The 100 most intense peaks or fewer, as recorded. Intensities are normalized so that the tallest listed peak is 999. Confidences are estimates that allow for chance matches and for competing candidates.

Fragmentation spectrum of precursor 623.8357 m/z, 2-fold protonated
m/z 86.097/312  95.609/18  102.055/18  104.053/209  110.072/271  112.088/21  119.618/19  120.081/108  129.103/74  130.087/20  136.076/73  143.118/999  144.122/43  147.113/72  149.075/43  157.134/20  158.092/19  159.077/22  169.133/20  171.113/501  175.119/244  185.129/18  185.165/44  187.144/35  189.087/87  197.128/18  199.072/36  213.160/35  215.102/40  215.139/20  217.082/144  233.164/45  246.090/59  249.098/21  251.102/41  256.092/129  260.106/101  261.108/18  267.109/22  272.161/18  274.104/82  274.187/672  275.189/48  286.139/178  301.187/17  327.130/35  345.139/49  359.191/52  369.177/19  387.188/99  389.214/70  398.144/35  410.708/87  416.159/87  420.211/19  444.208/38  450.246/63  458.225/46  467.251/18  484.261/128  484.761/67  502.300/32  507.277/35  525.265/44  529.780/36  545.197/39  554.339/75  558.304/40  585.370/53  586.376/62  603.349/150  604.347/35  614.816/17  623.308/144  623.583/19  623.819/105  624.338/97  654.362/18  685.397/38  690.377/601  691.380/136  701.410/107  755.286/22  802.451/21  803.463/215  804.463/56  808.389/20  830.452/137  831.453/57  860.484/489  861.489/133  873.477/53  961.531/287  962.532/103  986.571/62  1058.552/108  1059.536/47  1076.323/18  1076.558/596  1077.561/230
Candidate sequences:
* AVDTGLSTLDVR (prob. 99%)
Modifications: none
Chemical formula: C52H91N15O20
Calculated monoisotopic mass: 1245.6565 Da
Precursor error: +0.3 ppm
Cleavages seen: 10 of 11
From protein: Binding-protein-dependent transport systems inner membrane component (Pden_0831, A1B099)
Observed mass: 1245.657 Da
Residues the ladder does not order: A1-V2
Interpreted peaks: 175.12 is y1 +R, 274.19 is y2 +V, 389.21 is y3 +D, 502.30 is y4 +L, 603.35 is y5 +T, 690.38 is y6 +S, 803.46 is y7 +L, 860.48 is y8 +G, 961.53 is y9 +T, 1076.56 is y10 +D, 171.11 is b2 +AV, 286.14 is b3 +D, 387.19 is b4 +T, 444.21 is b5 +G, 158.09 is y1-NH3, 1058.55 is y10-H2O, 1059.54 is y10-NH3, 529.78 is y10-H2O++, 369.18 is b4-H2O, 143.12 is a2, 359.19 is a4, 159.08 is internal TG, 187.14 is internal TL-CO, 189.09 is internal ST, 197.13 is internal TL-H2O, 199.07 is internal DT-H2O, 215.10 is internal VD, 215.14 is internal TL, 217.08 is internal DT, 256.09 is internal DTG-H2O, 272.16 is internal TGL, 274.10 is internal DTG, 86.10 is imm(L/I), 112.09 is imm(R-NH3), 144.12 is a2 13C, 275.19 is y2 13C, 604.35 is y5 13C, 691.38 is y6 13C, 804.46 is y7 13C, 861.49 is y8 13C, 962.53 is y9 13C, 1077.56 is y10 13C

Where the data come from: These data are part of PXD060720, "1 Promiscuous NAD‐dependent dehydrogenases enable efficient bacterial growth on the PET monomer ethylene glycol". Species: Paracoccus denitrificans SD1. Conditions of this sample: material: cells. The protease used was trypsin. For these measurements the instrument was Orbitrap Exploris 480 and fragmentation was done by HCD.